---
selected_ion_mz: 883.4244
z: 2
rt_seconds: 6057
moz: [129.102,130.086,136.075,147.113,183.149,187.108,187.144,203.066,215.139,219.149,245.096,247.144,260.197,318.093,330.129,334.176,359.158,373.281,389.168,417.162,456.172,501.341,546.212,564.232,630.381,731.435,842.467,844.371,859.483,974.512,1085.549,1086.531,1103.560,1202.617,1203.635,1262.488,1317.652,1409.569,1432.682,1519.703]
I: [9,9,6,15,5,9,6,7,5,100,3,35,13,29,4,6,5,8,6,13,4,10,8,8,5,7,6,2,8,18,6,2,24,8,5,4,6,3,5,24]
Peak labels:
m/z 147.113: y1
m/z 260.197: y2
m/z 373.281: y3
m/z 501.341: y4
m/z 630.381: y5
m/z 731.435: y6
m/z 859.483: y7
m/z 974.512: y8
m/z 1103.560: y9
m/z 1202.617: y10
m/z 1317.652: y11
m/z 1432.682: y12
m/z 1519.703: y13
m/z 247.144: b2
m/z 334.176: b3
m/z 564.232: b5
m/z 129.102: y1-18
m/z 130.086: y1-17
m/z 842.467: y7-17
m/z 1085.549: y9-18
m/z 1086.531: y9-17
m/z 219.149: a2
m/z 187.108: internal-VS
m/z 203.066: internal-SD
m/z 318.093: internal-SDD
m/z 330.129: internal-DDV
m/z 359.158: internal-QTE
m/z 417.162: internal-VSDD
First choice: FVSDDVEDQTEQLLK [high]
Mods: none
Error: -4.3 ppm
Matched intensity: 87%
Cleavages seen: 13 of 14
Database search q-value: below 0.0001
Order not fixed by the main ion series: F1-V2

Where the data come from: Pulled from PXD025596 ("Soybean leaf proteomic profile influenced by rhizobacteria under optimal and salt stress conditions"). This sample is of Glycine max origin. Soybean seeds were inoculated with the rhizobacteria Rhizobium sp. SL42, Hydrogenophaga sp. SL48, or both, with or without Bradyrhizobium japonicum, and grown under optimal or 150 mM NaCl conditions. Leaf proteomes were compared between inoculated and control plants to study growth promotion and salt stress responses. Digestion: trypsin. What were the spectra measured on? Q Exactive HF.